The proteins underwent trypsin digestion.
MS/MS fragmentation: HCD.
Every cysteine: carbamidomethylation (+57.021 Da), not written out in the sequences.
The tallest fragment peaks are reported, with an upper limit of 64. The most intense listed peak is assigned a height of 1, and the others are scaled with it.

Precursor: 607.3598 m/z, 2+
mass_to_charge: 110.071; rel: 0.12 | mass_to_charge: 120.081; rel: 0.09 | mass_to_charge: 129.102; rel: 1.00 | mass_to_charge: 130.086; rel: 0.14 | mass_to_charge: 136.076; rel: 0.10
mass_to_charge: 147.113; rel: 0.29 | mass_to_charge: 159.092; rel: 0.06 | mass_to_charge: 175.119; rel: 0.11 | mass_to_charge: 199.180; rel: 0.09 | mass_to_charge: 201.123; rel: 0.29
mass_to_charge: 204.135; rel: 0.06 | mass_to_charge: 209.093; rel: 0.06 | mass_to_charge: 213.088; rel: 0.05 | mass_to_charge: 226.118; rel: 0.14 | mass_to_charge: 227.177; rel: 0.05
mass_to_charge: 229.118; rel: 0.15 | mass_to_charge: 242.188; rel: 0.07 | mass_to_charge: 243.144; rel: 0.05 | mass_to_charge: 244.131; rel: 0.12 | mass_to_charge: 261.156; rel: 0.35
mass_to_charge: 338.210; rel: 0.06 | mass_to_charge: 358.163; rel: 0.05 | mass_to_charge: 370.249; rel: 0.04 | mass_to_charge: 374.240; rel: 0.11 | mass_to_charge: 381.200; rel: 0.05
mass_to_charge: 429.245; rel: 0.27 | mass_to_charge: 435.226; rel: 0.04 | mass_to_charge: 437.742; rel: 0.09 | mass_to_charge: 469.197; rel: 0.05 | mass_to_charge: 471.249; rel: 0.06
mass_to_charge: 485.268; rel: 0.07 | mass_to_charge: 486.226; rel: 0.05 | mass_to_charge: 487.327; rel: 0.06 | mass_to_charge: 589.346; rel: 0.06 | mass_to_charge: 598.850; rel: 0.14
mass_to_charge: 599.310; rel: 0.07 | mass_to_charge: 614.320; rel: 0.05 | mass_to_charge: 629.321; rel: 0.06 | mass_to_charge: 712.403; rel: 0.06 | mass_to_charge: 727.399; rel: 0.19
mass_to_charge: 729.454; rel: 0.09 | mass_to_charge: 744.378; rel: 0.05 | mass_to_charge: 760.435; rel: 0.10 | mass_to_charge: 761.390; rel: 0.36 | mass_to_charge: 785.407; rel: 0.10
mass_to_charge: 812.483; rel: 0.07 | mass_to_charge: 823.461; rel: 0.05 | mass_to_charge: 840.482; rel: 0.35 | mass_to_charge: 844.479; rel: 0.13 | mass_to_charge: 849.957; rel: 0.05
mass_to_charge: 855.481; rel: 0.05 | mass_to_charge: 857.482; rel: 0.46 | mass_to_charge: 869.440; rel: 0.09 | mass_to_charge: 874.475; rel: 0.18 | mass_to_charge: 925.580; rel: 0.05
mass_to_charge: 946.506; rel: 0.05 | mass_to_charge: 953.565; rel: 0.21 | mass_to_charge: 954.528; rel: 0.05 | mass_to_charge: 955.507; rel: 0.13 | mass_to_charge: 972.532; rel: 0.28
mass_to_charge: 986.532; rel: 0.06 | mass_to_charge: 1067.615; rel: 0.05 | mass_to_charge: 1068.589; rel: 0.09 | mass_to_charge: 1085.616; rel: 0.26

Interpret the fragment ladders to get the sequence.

From precursor m/z 607.3598 and charge 2+, the neutral mass comes to 1212.705 Da.

y ladder, read from the C-terminal end, beginning with water plus a proton (19.018):
y1 147.113: +128.095 = K
y2 261.156: +114.043 = N
y3 374.240: +113.084 = L/I
y4 487.327: +113.087 = L/I
y6 729.454: +242.127 = a gap that could be E + L/I, or K + N
y7 844.479: +115.025 = D
y8 972.532: +128.053 = Q
y9 1085.616: +113.084 = L/I
From the end of the y ladder to the whole peptide (MH+): 128.10 = K

b series from the N-terminal end, starting value H+ (1.007):
b2 242.188: +241.181 = a gap that could be K + L/I
b3 370.249: +128.061 = Q
b4 485.268: +115.019 = D
b5 614.320: +129.052 = E
b6 727.399: +113.079 = L/I
b7 840.482: +113.083 = L/I
b8 953.565: +113.083 = L/I
b9 1067.615: +114.050 = N
Taking water and the last b ion from MH+ leaves 128.09 = K

This spectrum was matched to KLQDELLLNK, which has a computed mass of 1212.708 Da. These steps cannot tell L from I.

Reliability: 99%
Assigned peaks:
129.102: y1-H2O
261.156: y2
840.482: b7
147.113: y1
972.532: y8
1085.616: y9
953.565: b8
727.399: b6
130.086: y1-NH3
598.850: p-NH3++
955.507: y8-NH3
844.479: y7
244.131: y2-NH3
374.240: y3
1068.589: y9-NH3
729.454: y6
242.188: b2
812.483: a7
485.268: b4
487.327: y4
471.249: internal-DELL
823.461: b7-NH3
614.320: b5
954.528: y8-H2O
1067.615: b9
243.144: y2-H2O
358.163: internal-DEL
370.249: b3